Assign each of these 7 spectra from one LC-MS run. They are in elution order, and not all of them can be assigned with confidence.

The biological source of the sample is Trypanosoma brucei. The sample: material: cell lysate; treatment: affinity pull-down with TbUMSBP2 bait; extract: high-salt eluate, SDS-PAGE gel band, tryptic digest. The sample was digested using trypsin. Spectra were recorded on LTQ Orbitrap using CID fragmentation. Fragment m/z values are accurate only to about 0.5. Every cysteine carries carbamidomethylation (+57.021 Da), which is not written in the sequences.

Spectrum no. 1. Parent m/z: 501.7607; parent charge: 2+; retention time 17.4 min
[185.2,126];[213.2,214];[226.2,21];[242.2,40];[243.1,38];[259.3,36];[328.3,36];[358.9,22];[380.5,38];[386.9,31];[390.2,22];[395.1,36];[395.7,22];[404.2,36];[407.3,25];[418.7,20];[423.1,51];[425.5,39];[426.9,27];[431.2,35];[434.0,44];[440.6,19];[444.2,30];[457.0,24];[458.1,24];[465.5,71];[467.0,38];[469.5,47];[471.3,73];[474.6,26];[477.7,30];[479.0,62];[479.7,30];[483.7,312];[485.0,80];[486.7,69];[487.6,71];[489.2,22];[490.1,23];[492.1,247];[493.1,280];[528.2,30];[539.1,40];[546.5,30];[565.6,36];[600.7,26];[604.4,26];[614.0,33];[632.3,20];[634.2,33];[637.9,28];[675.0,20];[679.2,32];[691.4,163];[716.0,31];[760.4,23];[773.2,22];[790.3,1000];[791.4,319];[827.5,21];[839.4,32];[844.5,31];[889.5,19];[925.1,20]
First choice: IVVDDNEAK
Match confidence: tentative, 50%
Peak annotations:
[185.2,126] "a2";[213.2,214] "b2";[226.2,21] "?";[242.2,40] "?";[243.1,38] "?";[259.3,36] "?";[328.3,36] "?";[358.9,22] "?";[380.5,38] "?";[386.9,31] "?";[390.2,22] "?";[395.1,36] "?";[395.7,22] "?";[404.2,36] "?";[407.3,25] "?";[418.7,20] "?";[423.1,51] "?";[425.5,39] "?";[426.9,27] "?";[431.2,35] "?";[434.0,44] "?";[440.6,19] "?";[444.2,30] "?";[457.0,24] "?";[458.1,24] "?";[465.5,71] "?";[467.0,38] "?";[469.5,47] "?";[471.3,73] "?";[474.6,26] "?";[477.7,30] "?";[479.0,62] "?";[479.7,30] "?";[483.7,312] "?";[485.0,80] "?";[486.7,69] "?";[487.6,71] "?";[489.2,22] "?";[490.1,23] "?";[492.1,247] "?";[493.1,280] "prec-H2O++";[528.2,30] "?";[539.1,40] "?";[546.5,30] "?";[565.6,36] "?";[600.7,26] "?";[604.4,26] "?";[614.0,33] "?";[632.3,20] "?";[634.2,33] "?";[637.9,28] "?";[675.0,20] "?";[679.2,32] "?";[691.4,163] "y6";[716.0,31] "?";[760.4,23] "?";[773.2,22] "?";[790.3,1000] "y7";[791.4,319] "y7 M+1";[827.5,21] "?";[839.4,32] "b8-NH3";[844.5,31] "?";[889.5,19] "y8";[925.1,20] "?"

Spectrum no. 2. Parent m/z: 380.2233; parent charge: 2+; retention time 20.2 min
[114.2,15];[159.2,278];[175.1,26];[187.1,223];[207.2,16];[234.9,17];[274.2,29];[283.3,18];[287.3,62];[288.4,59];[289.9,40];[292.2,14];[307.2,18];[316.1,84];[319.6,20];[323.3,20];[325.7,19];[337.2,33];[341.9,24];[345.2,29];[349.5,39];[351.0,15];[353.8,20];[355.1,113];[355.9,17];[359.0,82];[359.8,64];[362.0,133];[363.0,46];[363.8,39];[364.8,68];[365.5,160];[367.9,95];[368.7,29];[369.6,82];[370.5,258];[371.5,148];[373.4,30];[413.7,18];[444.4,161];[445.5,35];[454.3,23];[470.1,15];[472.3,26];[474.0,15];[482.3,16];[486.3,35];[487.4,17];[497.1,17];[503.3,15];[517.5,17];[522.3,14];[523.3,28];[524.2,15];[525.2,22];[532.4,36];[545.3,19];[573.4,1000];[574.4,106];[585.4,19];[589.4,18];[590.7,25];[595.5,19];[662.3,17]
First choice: SVEGIVR
Match confidence: leaning, 75%
Peak annotations:
[114.2,15] "?";[159.2,278] "a2";[175.1,26] "y1";[187.1,223] "b2";[207.2,16] "?";[234.9,17] "?";[274.2,29] "y2";[283.3,18] "?";[287.3,62] "y5++";[288.4,59] "?";[289.9,40] "?";[292.2,14] "?";[307.2,18] "?";[316.1,84] "b3";[319.6,20] "?";[323.3,20] "?";[325.7,19] "?";[337.2,33] "?";[341.9,24] "?";[345.2,29] "a4";[349.5,39] "?";[351.0,15] "?";[353.8,20] "?";[355.1,113] "b4-H2O";[355.9,17] "?";[359.0,82] "?";[359.8,64] "?";[362.0,133] "?";[363.0,46] "?";[363.8,39] "?";[364.8,68] "?";[365.5,160] "?";[367.9,95] "?";[368.7,29] "?";[369.6,82] "?";[370.5,258] "?";[371.5,148] "?";[373.4,30] "b4";[413.7,18] "?";[444.4,161] "y4";[445.5,35] "y4 M+1";[454.3,23] "?";[470.1,15] "?";[472.3,26] "?";[474.0,15] "?";[482.3,16] "?";[486.3,35] "b5";[487.4,17] "?";[497.1,17] "?";[503.3,15] "?";[517.5,17] "?";[522.3,14] "?";[523.3,28] "?";[524.2,15] "?";[525.2,22] "?";[532.4,36] "?";[545.3,19] "?";[573.4,1000] "y5";[574.4,106] "y5 M+1";[585.4,19] "?";[589.4,18] "?";[590.7,25] "?";[595.5,19] "?";[662.3,17] "?"

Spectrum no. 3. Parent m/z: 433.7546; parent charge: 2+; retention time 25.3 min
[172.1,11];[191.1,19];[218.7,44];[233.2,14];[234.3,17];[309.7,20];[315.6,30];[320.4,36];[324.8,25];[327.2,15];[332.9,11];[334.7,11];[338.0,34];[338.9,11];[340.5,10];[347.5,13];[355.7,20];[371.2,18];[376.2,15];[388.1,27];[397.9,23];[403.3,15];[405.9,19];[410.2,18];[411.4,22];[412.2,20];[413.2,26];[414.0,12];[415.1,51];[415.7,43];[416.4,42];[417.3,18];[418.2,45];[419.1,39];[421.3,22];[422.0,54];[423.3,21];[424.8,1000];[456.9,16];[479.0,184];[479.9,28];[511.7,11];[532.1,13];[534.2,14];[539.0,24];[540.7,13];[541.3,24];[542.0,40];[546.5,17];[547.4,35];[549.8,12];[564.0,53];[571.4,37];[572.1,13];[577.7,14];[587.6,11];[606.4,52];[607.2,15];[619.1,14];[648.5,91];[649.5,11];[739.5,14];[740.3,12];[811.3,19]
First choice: none found

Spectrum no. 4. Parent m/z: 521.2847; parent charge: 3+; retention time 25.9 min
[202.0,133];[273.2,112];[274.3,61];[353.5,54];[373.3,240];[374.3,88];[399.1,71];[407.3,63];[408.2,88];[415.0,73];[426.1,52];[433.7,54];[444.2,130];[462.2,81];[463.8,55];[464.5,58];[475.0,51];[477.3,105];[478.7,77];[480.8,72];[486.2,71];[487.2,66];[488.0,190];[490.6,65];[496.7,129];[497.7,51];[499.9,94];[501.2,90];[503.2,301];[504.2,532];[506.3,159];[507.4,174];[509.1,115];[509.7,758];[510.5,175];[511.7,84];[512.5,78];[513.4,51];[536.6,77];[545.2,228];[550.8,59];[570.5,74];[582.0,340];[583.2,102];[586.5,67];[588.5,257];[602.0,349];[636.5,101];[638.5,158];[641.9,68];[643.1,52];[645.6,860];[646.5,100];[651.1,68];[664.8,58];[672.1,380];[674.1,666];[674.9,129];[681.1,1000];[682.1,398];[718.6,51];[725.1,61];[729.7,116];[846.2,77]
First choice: SNASLKPFEGSAVVR
Match confidence: confident, 98%
Peak annotations:
[202.0,133] "b2";[273.2,112] "b3";[274.3,61] "?";[353.5,54] "?";[373.3,240] "y3";[374.3,88] "?";[399.1,71] "?";[407.3,63] "?";[408.2,88] "?";[415.0,73] "?";[426.1,52] "?";[433.7,54] "?";[444.2,130] "y4";[462.2,81] "?";[463.8,55] "?";[464.5,58] "?";[475.0,51] "?";[477.3,105] "?";[478.7,77] "?";[480.8,72] "?";[486.2,71] "?";[487.2,66] "?";[488.0,190] "b9++";[490.6,65] "?";[496.7,129] "?";[497.7,51] "?";[499.9,94] "?";[501.2,90] "?";[503.2,301] "?";[504.2,532] "?";[506.3,159] "?";[507.4,174] "b10-H2O++";[509.1,115] "?";[509.7,758] "?";[510.5,175] "?";[511.7,84] "?";[512.5,78] "?";[513.4,51] "?";[536.6,77] "?";[545.2,228] "y10++";[550.8,59] "?";[570.5,74] "?";[582.0,340] "?";[583.2,102] "?";[586.5,67] "?";[588.5,257] "y6";[602.0,349] "y11++";[636.5,101] "?";[638.5,158] "?";[641.9,68] "?";[643.1,52] "?";[645.6,860] "y12++";[646.5,100] "?";[651.1,68] "?";[664.8,58] "?";[672.1,380] "?";[674.1,666] "?";[674.9,129] "?";[681.1,1000] "y13++";[682.1,398] "?";[718.6,51] "?";[725.1,61] "?";[729.7,116] "?";[846.2,77] "?"

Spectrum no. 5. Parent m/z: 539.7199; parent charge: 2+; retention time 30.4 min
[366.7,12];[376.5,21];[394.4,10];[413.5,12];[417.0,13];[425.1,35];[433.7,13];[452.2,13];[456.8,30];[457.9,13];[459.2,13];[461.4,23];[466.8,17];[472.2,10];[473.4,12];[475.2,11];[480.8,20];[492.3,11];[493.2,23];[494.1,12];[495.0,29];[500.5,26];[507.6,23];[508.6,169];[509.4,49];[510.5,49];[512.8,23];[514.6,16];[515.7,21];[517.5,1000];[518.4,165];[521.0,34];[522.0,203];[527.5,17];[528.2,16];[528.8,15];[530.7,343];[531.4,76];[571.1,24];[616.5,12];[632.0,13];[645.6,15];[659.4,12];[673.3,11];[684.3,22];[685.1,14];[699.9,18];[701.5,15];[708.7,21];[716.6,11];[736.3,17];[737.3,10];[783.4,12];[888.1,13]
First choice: unknown

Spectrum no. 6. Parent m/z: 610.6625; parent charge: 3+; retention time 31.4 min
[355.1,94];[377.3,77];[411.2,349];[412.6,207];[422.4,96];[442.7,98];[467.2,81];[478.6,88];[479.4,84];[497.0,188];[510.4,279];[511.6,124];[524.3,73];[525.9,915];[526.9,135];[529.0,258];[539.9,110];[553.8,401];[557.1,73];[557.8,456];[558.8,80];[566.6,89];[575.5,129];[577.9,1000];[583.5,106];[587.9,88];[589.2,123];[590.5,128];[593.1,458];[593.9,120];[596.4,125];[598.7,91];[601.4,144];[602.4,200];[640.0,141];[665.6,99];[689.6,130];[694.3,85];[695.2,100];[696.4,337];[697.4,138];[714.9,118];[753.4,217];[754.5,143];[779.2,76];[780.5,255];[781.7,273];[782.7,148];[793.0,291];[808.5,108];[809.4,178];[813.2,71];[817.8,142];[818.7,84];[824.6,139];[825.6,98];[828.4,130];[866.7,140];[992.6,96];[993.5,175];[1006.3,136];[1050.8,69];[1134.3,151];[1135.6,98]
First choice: unassigned

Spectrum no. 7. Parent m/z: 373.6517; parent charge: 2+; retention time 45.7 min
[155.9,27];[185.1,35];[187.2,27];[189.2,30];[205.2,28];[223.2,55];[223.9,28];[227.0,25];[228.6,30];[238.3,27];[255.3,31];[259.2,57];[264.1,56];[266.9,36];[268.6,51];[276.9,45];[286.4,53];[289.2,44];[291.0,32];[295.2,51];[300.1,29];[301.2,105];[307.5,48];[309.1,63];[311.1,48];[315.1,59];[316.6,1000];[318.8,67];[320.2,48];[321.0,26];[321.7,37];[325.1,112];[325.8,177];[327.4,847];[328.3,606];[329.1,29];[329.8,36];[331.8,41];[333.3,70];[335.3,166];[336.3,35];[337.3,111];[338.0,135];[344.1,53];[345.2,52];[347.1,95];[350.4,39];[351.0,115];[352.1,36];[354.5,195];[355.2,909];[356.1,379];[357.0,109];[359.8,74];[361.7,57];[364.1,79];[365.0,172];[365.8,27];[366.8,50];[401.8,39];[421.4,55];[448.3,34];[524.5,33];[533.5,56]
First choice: no peptide assigned